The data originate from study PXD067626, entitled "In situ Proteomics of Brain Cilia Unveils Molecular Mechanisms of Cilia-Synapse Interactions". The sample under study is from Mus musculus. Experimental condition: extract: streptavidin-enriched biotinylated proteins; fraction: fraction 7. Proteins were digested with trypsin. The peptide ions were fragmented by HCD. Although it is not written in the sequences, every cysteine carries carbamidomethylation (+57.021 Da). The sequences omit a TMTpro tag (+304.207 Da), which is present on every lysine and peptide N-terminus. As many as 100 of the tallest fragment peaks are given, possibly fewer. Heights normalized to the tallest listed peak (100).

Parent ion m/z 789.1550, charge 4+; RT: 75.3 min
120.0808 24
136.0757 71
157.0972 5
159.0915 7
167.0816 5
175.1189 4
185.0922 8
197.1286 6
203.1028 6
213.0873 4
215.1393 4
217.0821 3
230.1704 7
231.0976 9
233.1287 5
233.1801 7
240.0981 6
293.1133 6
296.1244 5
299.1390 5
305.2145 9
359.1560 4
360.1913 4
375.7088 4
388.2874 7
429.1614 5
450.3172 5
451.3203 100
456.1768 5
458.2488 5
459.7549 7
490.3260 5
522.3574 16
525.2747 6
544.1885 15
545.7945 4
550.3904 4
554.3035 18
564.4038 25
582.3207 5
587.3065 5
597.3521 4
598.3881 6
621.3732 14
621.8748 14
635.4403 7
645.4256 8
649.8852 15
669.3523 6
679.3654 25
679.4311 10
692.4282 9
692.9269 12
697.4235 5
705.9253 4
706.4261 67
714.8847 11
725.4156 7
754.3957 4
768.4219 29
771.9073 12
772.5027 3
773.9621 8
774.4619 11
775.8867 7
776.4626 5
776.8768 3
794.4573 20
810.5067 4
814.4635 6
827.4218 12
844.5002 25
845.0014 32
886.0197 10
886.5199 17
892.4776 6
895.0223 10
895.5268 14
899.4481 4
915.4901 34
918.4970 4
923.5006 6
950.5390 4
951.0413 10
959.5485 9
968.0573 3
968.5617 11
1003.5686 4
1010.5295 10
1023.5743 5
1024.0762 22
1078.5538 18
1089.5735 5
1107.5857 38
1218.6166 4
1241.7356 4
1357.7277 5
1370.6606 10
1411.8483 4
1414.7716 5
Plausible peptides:
- NYSVFYYEIQNAPEQACHLAK (99%)
Modifications: only the fixed ones | Error: +0.7 ppm | Share of listed intensity explained: 36% | Bonds covered: 14 of 20 | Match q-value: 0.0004 | From protein: 14-3-3 protein gamma (Ywhag, P61982) | Cleavage: one end was not made by the enzyme | Residues the ladder does not order: N1-Y2, Y7-E8, I9-Q10, P13-Q15, A16-C17
Interpreted peaks:
imm. F 120.08
imm. Y 136.08
intact tag 305.21
y1 451.32
int YYE 456.18
y2 522.36
b2 582.32
y3 635.44
b3 669.35
y9 2+ 679.37
y10 2+ 714.88
b4 768.42
y11 2+ 771.91
y4 772.50
y12-NH3 2+ 827.42
y13 2+ 892.48
b5 915.49
y6 1003.57
b6 1078.55
y9 1357.73
b8 1370.66